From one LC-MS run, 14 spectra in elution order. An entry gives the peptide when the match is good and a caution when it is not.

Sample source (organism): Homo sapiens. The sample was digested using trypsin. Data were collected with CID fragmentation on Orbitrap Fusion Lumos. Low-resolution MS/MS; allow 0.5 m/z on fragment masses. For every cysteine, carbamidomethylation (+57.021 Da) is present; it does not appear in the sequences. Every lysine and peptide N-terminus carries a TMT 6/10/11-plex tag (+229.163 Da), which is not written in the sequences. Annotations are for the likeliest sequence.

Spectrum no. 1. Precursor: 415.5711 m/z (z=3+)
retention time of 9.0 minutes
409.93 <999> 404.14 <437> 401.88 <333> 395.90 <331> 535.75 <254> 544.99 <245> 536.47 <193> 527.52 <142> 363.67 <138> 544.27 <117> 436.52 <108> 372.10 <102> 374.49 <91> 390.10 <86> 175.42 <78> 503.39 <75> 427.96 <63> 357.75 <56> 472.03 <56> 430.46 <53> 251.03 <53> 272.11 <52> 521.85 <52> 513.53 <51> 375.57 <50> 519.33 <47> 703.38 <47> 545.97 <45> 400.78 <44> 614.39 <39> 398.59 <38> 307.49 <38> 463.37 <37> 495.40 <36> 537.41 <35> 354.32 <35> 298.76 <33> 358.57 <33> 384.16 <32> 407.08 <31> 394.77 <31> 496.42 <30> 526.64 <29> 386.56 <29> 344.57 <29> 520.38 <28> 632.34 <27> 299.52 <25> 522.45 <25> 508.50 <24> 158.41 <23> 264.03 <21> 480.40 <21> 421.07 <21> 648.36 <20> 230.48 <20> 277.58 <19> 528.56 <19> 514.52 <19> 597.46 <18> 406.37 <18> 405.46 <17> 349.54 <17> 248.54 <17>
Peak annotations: [(175.42, "y1 +R"), (374.49, "y3 +AQ"), (503.39, "y4 +E"), (386.56, "b1 +R"), (372.10, "b4 2+ +RAE"), (436.52, "b5 2+ +E"), (409.93, "parent-H2O 3+")]
Call: RRAEEAQR
Probability: 98%
Elemental formula: C47[13C]4H90N19[15N]O16
Share of listed intensity explained: 28%
Bonds covered: 4 of 7
Protein match: Drebrin-like protein (DBNL, Q9UJU6)
Organism: Homo sapiens
Measured neutral mass: 1243.691 Da

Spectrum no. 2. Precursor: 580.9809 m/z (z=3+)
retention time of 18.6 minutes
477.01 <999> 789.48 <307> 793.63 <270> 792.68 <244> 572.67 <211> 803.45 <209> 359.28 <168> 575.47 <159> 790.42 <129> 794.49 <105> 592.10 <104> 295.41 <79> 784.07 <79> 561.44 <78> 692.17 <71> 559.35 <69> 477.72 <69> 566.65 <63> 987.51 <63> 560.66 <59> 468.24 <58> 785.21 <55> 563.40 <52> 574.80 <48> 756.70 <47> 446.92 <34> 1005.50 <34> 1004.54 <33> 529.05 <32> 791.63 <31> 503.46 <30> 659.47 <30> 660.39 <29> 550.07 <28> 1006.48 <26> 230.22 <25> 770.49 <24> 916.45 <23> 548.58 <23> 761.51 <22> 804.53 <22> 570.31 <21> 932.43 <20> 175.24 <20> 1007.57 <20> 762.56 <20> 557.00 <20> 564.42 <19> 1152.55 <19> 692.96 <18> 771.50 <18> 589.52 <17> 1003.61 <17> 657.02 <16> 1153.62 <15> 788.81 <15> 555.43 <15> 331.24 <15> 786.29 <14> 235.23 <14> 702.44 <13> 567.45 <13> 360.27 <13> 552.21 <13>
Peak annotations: [(175.24, "y1 +R"), (295.41, "y3 2+ +GK"), (477.01, "y6 2+ +PHE"), (592.10, "y8 2+ +TE"), (692.17, "y10 2+ +AE"), (359.28, "b1 +E"), (559.35, "b3 +AE"), (789.48, "b5 +TE"), (1152.55, "b8 +PHE"), (784.07, "b10 2+ +GK"), (1005.50, "b7-H2O"), (575.47, "parent-H2O 3+"), (360.27, "b1 13C"), (790.42, "b5 13C"), (1006.48, "b7-H2O 13C"), (1153.62, "b8 13C")]
Call: EAETEPHEGKR
Probability: 50%
Measured neutral mass: 1739.921 Da

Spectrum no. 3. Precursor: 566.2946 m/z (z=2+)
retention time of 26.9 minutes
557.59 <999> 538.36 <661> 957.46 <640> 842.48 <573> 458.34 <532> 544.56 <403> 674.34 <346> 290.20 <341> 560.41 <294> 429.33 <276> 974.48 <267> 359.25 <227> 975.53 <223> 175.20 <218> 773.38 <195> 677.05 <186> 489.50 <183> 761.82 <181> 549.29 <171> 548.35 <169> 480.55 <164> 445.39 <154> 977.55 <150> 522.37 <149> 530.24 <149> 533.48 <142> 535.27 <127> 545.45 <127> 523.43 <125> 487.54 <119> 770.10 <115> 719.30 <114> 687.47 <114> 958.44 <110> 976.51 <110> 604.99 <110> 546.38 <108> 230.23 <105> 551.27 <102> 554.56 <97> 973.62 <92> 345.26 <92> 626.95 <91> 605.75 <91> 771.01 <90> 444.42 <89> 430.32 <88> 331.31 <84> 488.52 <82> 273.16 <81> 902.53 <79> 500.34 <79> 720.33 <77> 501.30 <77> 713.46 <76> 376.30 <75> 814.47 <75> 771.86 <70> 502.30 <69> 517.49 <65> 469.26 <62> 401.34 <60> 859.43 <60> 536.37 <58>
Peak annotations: [(175.20, "y1 +R"), (290.20, "y2 +D"), (674.34, "y6"), (773.38, "y7 +V"), (359.25, "b1 +E"), (458.34, "b2 +V"), (713.46, "b5 +PGT"), (842.48, "b6 +E"), (957.46, "b7 +D"), (273.16, "y2-NH3"), (401.34, "y3-H2O"), (331.31, "a1"), (814.47, "a6"), (557.59, "parent-H2O 2+"), (958.44, "b7 13C")]
Call: EVPGTEDR
Probability: 55%
Measured neutral mass: 1130.575 Da

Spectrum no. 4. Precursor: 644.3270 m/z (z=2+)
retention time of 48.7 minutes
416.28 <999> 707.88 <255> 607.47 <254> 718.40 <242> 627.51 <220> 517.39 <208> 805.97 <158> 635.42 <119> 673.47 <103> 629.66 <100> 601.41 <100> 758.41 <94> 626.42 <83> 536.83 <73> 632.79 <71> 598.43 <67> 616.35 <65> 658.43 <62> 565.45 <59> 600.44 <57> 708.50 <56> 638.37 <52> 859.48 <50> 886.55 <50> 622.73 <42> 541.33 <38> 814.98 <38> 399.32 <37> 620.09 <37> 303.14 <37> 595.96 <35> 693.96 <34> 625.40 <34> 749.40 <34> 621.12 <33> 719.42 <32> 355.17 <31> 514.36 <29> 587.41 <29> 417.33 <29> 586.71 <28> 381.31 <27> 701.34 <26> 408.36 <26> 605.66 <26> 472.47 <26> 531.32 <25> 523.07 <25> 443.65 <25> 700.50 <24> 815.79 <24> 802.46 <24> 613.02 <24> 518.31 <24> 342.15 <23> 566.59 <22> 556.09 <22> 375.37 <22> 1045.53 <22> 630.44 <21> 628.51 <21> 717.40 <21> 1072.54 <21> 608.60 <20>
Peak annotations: no assignments
Call: unidentified
Measured neutral mass: 1286.639 Da

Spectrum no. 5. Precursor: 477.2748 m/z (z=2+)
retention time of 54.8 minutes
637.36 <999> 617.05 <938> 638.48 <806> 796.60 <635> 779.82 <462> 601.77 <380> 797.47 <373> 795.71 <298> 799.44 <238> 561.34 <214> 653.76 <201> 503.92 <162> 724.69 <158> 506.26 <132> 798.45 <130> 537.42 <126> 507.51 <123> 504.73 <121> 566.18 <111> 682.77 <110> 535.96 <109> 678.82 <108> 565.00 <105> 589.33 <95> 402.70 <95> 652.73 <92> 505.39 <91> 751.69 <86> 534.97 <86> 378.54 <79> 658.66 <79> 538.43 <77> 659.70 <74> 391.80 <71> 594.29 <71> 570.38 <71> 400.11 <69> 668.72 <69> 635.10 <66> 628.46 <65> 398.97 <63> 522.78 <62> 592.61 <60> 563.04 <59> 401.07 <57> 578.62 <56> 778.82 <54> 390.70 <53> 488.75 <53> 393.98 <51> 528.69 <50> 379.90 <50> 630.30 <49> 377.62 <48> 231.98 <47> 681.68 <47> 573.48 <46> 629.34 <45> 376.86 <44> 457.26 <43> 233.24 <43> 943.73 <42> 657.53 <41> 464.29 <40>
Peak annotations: no assignments
Call: no reliable match
Measured neutral mass: 952.535 Da

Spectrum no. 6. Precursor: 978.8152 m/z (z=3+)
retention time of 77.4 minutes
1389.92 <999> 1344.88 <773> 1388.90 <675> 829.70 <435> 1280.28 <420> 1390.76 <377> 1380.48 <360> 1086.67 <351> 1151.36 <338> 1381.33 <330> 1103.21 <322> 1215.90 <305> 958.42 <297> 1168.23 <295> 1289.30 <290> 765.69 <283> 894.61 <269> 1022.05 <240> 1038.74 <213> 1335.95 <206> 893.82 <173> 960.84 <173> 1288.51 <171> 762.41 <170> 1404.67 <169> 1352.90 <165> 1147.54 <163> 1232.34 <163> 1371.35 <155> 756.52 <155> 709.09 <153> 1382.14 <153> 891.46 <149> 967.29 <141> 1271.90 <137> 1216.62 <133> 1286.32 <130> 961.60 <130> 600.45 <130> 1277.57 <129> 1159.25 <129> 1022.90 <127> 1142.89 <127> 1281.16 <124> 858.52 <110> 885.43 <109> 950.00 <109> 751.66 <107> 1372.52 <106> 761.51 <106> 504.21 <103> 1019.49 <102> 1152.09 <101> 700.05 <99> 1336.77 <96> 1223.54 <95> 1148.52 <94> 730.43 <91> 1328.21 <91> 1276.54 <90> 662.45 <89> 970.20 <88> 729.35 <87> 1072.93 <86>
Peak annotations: [(504.21, "y4"), (762.41, "y6 +EE"), (891.46, "y7 +E"), (1019.49, "y8 +Q"), (1147.54, "y9 +Q"), (1276.54, "y10 +E"), (1404.67, "y11 +Q"), (1038.74, "y15 2+"), (1103.21, "y16 2+ +E"), (1232.34, "y18 2+ +EE"), (600.45, "b3 +QLE"), (729.35, "b4 +E"), (858.52, "b5 +E"), (709.09, "b8 2+ +KNS"), (765.69, "b9 2+ +L"), (829.70, "b10 2+ +Q"), (958.42, "b12 2+ +EQ"), (1022.05, "b13 2+ +Q"), (1086.67, "b14 2+ +E"), (1151.36, "b15 2+ +E"), (1280.28, "b17 2+ +EE"), (1344.88, "b18 2+ +E"), (1380.48, "b19 2+ +A"), (1371.35, "b19-H2O 2+"), (1215.90, "b16 2+ or b6"), (1148.52, "y9 13C")]
Call: QLEEEKNSLQEQQEEEEEAR with an M+1 precursor
Probability: 90%
Elemental formula: C115[13C]8H199N31[15N]2O49
Share of listed intensity explained: 46%
Bonds covered: 16 of 19
Measured neutral mass: 2933.424 Da (M+1 peak)

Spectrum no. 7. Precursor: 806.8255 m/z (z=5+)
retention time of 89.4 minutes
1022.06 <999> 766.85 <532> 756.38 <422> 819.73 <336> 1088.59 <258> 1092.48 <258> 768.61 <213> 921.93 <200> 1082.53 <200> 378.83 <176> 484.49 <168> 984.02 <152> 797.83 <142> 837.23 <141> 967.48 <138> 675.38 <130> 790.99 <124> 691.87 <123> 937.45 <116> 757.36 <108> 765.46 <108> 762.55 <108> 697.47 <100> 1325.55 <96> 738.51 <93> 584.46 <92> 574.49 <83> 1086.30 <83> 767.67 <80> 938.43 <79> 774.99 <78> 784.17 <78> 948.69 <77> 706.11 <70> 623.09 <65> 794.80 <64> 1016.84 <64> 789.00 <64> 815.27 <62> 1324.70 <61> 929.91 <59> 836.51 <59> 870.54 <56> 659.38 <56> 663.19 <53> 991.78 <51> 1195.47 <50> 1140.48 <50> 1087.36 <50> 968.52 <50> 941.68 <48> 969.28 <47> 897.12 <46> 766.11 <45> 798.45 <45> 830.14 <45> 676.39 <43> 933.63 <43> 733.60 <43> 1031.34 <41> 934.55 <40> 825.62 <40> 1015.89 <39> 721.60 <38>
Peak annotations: [(659.38, "y5"), (756.38, "y6 +P"), (378.83, "y6 2+"), (870.54, "y7 +N"), (967.48, "y8 +P"), (484.49, "y8 2+"), (691.87, "y12 2+"), (1088.59, "y27 3+"), (584.46, "b4"), (697.47, "b5 +L"), (768.61, "b6 +A"), (623.09, "b11 2+"), (765.46, "b18 3+"), (921.93, "b22 3+"), (984.02, "b24 3+ +GE"), (1022.06, "b25 3+ +N"), (1092.48, "b27 3+ +PN"), (738.51, "y6-H2O"), (757.36, "y6 13C"), (968.52, "y8 13C")]
Call: AGLLLAPGHQGPQRPVKDEPQDGENPNPPNWSR
Probability: 90%
Elemental formula: C171[13C]8H279N51[15N]2O53
Share of listed intensity explained: 50%
Bonds covered: 12 of 32
Protein match: Nitric oxide-associated protein 1 (NOA1, Q8NC60)
Organism: Homo sapiens
Measured neutral mass: 4029.091 Da

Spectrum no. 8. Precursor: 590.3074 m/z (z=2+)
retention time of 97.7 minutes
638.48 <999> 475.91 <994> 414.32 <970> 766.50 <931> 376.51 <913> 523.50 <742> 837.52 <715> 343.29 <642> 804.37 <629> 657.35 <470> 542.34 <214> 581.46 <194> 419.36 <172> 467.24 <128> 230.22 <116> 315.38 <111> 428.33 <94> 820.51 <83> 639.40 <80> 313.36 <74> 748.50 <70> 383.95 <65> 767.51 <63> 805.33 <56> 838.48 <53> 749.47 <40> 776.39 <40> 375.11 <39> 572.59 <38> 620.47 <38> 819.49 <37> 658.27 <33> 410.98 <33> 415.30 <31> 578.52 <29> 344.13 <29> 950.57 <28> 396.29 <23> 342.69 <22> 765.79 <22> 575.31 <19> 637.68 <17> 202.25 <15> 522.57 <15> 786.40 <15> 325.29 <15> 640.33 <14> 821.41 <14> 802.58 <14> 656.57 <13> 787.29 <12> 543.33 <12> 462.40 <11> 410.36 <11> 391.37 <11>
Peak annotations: no assignments
Call: no reliable match
Measured neutral mass: 1178.600 Da

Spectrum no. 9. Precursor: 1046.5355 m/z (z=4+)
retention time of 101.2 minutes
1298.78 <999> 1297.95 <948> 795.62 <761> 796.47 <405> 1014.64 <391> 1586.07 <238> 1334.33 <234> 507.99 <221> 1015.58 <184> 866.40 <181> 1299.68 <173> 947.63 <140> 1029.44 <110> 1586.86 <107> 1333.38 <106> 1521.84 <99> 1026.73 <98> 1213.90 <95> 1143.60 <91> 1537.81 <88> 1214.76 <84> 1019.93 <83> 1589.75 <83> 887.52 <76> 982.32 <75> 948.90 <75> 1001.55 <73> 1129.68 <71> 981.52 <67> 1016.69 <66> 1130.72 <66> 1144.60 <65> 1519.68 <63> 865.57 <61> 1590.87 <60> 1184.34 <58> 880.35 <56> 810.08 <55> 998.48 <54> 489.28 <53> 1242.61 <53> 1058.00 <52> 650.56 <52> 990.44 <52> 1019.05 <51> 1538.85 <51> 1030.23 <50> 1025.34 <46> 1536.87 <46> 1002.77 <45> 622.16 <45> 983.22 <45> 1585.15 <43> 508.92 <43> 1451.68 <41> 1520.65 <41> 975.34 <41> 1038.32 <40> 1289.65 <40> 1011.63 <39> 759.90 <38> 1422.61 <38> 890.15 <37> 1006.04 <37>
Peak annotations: [(1014.64, "y7"), (507.99, "y7 2+"), (1143.60, "y8 +E"), (1242.61, "y9 +V"), (1213.90, "y18 2+"), (1297.95, "y20 2+ +PA"), (1333.38, "y21 2+ +A"), (489.28, "b3 +STA"), (887.52, "b7"), (1289.65, "b10 +IEC"), (1589.75, "b13 +TQA"), (795.62, "b13 2+"), (1015.58, "y7 13C"), (1144.60, "y8 13C"), (1590.87, "b13 13C")]
Call: STAPETAIECTQAPAPASEDEKVVVEPPEGEEK
Probability: 90%
Elemental formula: C171[13C]12H295N40[15N]3O65S
Share of listed intensity explained: 40%
Bonds covered: 9 of 32
Protein match: Chromodomain-helicase-DNA-binding protein 4 (CHD4, Q14839)
Organism: Homo sapiens
Measured neutral mass: 4182.113 Da

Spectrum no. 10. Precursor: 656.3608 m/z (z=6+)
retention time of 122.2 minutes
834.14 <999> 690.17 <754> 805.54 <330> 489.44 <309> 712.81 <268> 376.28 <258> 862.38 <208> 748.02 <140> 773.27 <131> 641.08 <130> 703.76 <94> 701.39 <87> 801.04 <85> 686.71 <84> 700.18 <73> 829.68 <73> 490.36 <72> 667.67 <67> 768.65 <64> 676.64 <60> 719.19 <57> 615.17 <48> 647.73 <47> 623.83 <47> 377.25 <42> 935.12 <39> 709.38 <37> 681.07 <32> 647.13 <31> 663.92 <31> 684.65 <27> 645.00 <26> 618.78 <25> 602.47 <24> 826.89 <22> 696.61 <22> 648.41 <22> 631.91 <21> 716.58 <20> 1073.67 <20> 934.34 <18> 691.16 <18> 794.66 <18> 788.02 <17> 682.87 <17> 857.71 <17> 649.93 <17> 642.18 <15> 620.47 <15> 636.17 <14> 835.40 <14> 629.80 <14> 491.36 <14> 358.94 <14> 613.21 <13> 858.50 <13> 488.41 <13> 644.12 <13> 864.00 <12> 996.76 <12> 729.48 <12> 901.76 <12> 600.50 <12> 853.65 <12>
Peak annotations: no assignments
Call: no confident match
Measured neutral mass: 3932.121 Da

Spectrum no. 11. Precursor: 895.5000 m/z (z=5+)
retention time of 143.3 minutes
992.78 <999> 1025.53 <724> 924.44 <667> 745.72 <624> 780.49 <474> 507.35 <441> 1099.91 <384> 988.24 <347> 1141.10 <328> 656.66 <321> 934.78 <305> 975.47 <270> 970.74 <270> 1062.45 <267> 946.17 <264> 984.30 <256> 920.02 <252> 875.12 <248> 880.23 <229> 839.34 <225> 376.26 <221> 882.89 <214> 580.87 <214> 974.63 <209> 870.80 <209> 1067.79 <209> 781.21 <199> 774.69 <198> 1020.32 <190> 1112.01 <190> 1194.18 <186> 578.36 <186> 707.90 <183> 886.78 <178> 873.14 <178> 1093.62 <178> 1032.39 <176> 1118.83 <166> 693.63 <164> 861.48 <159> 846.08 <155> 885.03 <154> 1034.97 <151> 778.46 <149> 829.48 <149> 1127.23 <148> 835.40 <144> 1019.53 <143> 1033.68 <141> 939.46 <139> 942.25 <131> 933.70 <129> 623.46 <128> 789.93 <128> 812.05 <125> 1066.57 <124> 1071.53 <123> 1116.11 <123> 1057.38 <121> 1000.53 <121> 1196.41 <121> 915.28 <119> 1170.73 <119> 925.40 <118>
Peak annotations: no assignments
Call: none found
Measured neutral mass: 4472.464 Da

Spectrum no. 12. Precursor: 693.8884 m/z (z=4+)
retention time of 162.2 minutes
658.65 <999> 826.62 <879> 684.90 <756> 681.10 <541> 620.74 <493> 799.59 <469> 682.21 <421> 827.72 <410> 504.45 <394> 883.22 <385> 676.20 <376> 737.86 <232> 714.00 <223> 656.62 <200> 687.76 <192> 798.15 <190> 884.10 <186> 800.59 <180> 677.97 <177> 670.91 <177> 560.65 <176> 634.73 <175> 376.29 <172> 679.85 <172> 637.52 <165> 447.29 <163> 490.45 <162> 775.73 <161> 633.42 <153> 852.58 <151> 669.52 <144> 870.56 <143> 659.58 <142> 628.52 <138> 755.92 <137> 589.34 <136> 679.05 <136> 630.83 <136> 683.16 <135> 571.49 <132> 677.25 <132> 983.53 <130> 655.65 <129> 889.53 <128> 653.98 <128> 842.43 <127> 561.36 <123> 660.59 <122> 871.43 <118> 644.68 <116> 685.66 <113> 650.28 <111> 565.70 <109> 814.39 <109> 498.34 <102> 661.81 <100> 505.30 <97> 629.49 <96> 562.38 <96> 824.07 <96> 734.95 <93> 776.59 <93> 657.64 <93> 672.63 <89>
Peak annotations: no assignments
Call: unidentified
Measured neutral mass: 2771.524 Da

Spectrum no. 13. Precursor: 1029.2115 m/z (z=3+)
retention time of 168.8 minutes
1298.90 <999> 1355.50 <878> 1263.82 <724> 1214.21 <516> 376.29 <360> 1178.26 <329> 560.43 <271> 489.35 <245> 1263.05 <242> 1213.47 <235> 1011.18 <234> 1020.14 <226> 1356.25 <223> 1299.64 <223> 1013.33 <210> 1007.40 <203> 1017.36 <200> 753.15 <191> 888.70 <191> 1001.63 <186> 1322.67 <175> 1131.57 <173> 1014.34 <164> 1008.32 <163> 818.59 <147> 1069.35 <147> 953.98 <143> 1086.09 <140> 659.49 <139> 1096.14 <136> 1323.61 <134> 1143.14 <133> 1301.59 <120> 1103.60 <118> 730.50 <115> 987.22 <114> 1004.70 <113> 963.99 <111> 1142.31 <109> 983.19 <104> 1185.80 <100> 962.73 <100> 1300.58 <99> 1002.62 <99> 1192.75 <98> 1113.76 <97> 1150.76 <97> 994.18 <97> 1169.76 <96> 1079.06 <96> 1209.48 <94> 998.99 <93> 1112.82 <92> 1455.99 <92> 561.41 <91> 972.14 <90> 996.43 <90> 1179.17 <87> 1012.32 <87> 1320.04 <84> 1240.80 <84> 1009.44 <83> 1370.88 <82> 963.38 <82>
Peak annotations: no assignments
Call: unidentified
Measured neutral mass: 3084.613 Da

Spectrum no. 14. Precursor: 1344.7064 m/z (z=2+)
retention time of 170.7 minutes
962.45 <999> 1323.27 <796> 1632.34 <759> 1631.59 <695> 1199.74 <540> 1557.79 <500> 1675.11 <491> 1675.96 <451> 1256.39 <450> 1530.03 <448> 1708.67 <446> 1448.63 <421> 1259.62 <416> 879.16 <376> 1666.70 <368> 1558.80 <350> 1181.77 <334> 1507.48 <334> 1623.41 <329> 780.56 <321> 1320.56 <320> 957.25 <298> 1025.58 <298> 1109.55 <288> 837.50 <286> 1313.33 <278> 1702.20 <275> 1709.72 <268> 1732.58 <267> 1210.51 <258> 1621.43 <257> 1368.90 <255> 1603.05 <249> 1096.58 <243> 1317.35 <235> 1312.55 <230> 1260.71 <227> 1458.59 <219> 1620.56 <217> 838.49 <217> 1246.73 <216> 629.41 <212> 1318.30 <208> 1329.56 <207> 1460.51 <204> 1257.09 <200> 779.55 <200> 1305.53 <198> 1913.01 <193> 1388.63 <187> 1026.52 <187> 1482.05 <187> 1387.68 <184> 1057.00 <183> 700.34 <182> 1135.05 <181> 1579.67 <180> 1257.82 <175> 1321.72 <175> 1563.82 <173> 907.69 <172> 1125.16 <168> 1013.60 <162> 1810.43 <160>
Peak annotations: no assignments
Call: no peptide assigned
Measured neutral mass: 2687.398 Da